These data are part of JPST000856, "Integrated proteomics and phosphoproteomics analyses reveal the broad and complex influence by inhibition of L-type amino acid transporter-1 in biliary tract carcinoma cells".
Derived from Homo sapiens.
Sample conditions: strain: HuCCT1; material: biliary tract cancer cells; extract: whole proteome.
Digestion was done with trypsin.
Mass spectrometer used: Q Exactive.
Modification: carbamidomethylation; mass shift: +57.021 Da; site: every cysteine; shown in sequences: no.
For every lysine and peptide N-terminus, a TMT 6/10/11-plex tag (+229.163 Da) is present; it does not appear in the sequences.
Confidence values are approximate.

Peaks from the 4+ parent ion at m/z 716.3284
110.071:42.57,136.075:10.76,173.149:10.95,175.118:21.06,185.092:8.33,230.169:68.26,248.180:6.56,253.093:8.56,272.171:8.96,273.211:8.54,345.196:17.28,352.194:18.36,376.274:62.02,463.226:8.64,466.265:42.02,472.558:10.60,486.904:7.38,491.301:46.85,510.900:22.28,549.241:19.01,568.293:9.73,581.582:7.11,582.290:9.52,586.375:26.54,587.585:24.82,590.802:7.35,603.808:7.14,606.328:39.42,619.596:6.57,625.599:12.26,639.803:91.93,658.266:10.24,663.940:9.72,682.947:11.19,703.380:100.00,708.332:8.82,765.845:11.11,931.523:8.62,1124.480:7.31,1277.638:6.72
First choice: unassigned